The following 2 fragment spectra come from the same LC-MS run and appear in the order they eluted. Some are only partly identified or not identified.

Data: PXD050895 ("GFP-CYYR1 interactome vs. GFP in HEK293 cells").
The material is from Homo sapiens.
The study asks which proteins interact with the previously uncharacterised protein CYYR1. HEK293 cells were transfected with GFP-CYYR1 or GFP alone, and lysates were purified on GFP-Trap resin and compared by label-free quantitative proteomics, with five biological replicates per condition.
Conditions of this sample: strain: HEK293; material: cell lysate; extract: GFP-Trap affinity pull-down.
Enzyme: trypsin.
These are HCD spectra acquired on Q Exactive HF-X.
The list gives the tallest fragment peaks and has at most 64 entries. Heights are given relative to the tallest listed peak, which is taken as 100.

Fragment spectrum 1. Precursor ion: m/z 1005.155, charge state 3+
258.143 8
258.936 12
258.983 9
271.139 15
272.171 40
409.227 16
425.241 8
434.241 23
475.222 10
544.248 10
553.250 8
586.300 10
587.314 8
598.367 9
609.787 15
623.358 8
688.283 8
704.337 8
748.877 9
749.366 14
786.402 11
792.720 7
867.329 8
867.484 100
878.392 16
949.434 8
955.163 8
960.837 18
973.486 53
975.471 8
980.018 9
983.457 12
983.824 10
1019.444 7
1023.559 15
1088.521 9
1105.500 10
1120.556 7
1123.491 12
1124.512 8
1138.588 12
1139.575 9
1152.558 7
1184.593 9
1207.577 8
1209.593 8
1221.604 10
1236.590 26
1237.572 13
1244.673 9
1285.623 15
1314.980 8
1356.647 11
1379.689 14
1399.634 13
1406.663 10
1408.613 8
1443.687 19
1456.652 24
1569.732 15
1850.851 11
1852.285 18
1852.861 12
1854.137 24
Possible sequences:
1) RNDSIYEASSLYGISAM[+15.9949]DGVPFTLHPR via the M+1 peak [0.99]
Fragment matches:
m/z 258.143: GIS internal
m/z 272.171: y2
m/z 409.227: y3
m/z 425.241: y7-H2O++
m/z 434.241: y7++
m/z 475.222: b8++
m/z 553.250: b10-H2O++
m/z 586.300: b5
m/z 609.787: b11-H2O++
m/z 623.358: y5
m/z 749.366: b6
m/z 867.484: y7
m/z 878.392: b7
m/z 949.434: b8
m/z 1019.444: b9-NH3
m/z 1023.559: y9
m/z 1105.500: b10-H2O
m/z 1123.491: b10
m/z 1138.588: y10
m/z 1236.590: b11
m/z 1237.572: b23-NH3++
m/z 1285.623: y11
m/z 1356.647: y12
m/z 1379.689: y13-CH4SO
m/z 1399.634: b12
m/z 1443.687: y13
m/z 1456.652: b13
m/z 1569.732: b14

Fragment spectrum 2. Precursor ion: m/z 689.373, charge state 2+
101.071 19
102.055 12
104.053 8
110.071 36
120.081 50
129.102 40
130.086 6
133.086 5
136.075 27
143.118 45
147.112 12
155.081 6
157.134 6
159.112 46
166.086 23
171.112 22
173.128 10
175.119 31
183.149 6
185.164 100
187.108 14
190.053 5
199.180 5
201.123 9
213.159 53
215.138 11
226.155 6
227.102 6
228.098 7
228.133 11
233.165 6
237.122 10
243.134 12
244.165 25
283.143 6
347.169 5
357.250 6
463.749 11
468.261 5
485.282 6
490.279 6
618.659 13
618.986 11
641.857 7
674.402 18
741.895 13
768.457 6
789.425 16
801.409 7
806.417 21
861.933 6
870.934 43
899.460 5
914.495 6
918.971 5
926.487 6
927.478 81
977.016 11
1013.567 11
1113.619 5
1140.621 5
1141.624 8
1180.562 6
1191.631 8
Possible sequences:
1) SVDETLRLVQAF [0.60]
Fragment matches:
m/z 101.071: imm. Q
m/z 102.055: imm. E
m/z 120.081: imm. F
m/z 159.112: a2
m/z 166.086: y1
m/z 187.108: b2
m/z 237.122: y2
m/z 347.169: y3-H2O
m/z 801.409: b7
m/z 914.495: b8
m/z 1013.567: b9
m/z 1113.619: a10
m/z 1141.624: b10
m/z 1191.631: y10